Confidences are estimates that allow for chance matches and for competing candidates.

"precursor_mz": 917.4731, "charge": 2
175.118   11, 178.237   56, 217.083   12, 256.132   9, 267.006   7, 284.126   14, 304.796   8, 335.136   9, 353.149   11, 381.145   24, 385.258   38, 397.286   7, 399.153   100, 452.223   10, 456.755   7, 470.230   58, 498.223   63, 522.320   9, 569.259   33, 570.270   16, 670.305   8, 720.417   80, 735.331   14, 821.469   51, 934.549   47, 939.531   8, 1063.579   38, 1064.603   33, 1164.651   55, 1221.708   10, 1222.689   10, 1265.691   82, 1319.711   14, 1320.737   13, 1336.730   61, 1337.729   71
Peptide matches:
1. (pyro)-QATDVATTELTPTHPIR, confident
Error: +2.6 ppm | Bond coverage: 11 of 16 | Residues the ladder does not order: Q1-T3, T8-E9, P12-T13, P15-I16
Annotated peaks: 175.12 = y1 | 217.08 = int TD | 256.13 = a3 | 284.13 = b3 | 381.15 = b4-18 | 385.26 = y3 | 399.15 = b4 | 470.23 = a5 | 498.22 = b5 | 522.32 = y4 | 569.26 = b6 | 670.31 = b7 | 720.42 = y6 | 821.47 = y7 | 934.55 = y8 | 1164.65 = y10 | 1265.69 = y11 | 1319.71 = y12-17 | 1336.73 = y12 | 1337.73 = y12 isotope

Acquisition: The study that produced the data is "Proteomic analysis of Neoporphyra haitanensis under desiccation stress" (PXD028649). Material from Pyropia haitanensis was analysed. Experimental condition: material: thalli; treatment: hydrated (control). Protein cleavage by trypsin. Spectra were recorded on Orbitrap Fusion Lumos using HCD fragmentation.